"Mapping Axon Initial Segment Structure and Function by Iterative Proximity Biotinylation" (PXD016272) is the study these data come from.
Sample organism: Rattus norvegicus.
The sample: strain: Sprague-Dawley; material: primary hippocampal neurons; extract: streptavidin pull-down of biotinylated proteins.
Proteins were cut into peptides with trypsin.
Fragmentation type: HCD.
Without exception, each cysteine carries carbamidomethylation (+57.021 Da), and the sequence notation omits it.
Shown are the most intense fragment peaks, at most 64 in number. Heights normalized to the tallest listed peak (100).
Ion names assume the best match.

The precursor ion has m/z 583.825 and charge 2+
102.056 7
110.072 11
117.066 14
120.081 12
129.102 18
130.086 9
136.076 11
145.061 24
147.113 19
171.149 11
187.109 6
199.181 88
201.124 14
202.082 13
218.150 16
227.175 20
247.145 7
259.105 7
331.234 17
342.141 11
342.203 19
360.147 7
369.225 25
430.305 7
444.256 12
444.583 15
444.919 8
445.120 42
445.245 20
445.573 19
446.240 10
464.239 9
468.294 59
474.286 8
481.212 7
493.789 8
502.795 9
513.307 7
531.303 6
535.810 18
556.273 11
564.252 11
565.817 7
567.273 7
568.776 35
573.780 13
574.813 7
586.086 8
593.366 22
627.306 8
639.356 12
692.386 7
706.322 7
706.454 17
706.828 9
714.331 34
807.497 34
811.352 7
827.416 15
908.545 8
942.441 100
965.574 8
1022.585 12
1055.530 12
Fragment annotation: [(147.113, "y1"), (218.150, "y2"), (331.234, "y3"), (430.305, "y4"), (593.366, "y5"), (706.454, "y6"), (807.497, "y7"), (908.545, "y8"), (965.574, "y9"), (1022.585, "y10"), (145.061, "b2"), (202.082, "b3"), (259.105, "b4"), (129.102, "y1-H2O"), (130.086, "y1-NH3"), (201.124, "y2-NH3"), (474.286, "y9-H2O(2+)"), (502.795, "y10-H2O(2+)"), (531.303, "y11-H2O(2+)"), (342.141, "b5-H2O"), (556.273, "b7-H2O"), (117.066, "a2"), (136.076, "Imm-Y")]
What it could be:
1) SGGGTTLYVLAK | 0.99
Chemical formula: C52H87N13O17
Calculated mass: 1165.6343 Da
Intensity explained: 30%
Bonds covered: 10 of 11
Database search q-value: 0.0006
Protein: Tyrosine-protein phosphatase non-receptor type substrate 1 (Sirpa, P97710)
Protein positions: 138-149
Measured neutral mass: 1165.635 Da